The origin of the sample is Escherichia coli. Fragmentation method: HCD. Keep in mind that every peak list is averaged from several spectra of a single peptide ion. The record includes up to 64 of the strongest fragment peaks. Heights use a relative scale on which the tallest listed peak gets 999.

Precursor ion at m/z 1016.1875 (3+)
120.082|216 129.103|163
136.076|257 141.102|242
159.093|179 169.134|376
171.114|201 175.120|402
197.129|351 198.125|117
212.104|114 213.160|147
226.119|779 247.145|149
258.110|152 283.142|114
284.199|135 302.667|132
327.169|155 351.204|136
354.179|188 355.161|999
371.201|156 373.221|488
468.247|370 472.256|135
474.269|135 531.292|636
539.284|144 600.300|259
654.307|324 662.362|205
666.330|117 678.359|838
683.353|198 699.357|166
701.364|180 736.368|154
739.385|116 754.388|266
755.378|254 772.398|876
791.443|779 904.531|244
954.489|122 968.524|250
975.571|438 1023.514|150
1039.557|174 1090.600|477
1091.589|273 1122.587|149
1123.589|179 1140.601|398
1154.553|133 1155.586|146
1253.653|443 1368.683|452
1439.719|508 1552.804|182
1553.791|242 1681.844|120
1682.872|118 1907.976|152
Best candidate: (+57.02)-AGGKTQTAPVATPQELADYDAIIFGTPTR, likely / AGGK(+57.02)TQTAPVATPQELADYDAIIFGTPTR, long shot
Protein match: NAD(P)H dehydrogenase (quinone) (wrbA, P0A8G6); Protein positions: 51-79; Taxon: Escherichia coli
Marked peaks for the first candidate: 120.082 [Imm-F]; 136.076 [Imm-Y]; 169.134 [internal PV-CO]; 171.114 [internal VA]; 175.120 [y1]; 197.129 [internal PV]; 198.125 [internal PQ-CO]; 226.119 [internal PQ]; 258.110 [internal QE]; 327.169 [internal TPQ]; 354.179 [b4-NH3]; 355.161 [internal PQE]; 371.201 [b4]; 373.221 [y3]; 468.247 [internal PQEL]; 472.256 [b5]; 474.269 [y4]; 531.292 [y5]; 539.284 [internal PQELA]; 654.307 [internal PQELAD]; 678.359 [y6]; 683.353 [b14²⁺]; 701.364 [b7]; 754.388 [b8-H2O]; 755.378 [b8-NH3]; 772.398 [b8]; 791.443 [y7]; 904.531 [y8]; 954.489 [y27³⁺]; 968.524 [b10]; 975.571 [y9]; 1039.557 [b11]; 1090.600 [y10]; 1091.589 [y10 M+1]; 1122.587 [b12-H2O]; 1123.589 [b12-NH3]; 1140.601 [b12]; 1253.653 [y11]; 1368.683 [y12]; 1439.719 [y13]; 1552.804 [y14]; 1553.791 [y14 M+1]; 1681.844 [y15]; 1682.872 [y15 M+1]